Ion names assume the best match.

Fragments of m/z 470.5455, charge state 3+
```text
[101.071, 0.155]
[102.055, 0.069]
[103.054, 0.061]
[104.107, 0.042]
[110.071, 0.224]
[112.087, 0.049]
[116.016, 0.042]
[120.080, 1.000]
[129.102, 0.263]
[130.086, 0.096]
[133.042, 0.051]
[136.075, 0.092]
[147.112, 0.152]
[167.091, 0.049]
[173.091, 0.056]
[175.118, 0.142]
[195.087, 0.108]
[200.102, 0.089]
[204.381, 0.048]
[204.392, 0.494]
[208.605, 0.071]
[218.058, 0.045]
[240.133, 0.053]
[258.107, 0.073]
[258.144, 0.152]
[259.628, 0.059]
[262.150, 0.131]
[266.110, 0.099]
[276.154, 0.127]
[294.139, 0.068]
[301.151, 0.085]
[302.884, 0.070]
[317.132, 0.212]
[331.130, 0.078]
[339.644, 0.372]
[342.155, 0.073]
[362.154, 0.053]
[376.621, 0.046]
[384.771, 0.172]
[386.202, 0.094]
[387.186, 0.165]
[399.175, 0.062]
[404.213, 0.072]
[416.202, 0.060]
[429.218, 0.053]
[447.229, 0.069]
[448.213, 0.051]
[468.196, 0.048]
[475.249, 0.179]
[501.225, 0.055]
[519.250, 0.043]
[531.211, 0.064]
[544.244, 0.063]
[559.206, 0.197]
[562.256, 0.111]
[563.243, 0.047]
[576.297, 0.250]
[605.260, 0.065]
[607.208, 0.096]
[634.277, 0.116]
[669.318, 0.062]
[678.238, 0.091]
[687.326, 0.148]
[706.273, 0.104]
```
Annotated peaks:
mz,ion
147.11,y1 +K
276.15,y2 +E
404.21,y3 +Q
475.25,y4 +A
576.30,y5 +T
342.16,b3 +FGH
399.18,b4 +G
559.21,b5 +C[+57.0215]
706.27,b6 +F
468.20,b8²⁺ +QT
129.10,y1-H2O
130.09,y1-NH3
258.14,y2-H2O
386.20,y3-H2O
387.19,y3-NH3
687.33,y6-NH3
531.21,a5
167.09,int GH-CO
173.09,int TA
195.09,int GH
200.10,int AQ
218.06,int GC[+57.0215]
258.11,int QE
301.15,int QTA
101.07,immonium Q
102.06,immonium E
110.07,immonium H
120.08,immonium F
133.04,immonium C(cam)
Likeliest peptide: FGHGC[+57.0215]FQTAQEK
Estimated probability: 99%
Alternative assignments: none
Modifications: carbamidomethylation on C5
Molecular formula: C61H88N18O19S
Precursor error: -3.3 ppm
Share of listed intensity explained: 55%
Precursor neutral mass: 1408.615 Da

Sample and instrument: The sample derives from Mus musculus. Conditions of this sample: genotype: wild type; treatment: anti-DBT antibody pull-down. The digestion used trypsin. Instrument: Q Exactive (fragmentation by HCD).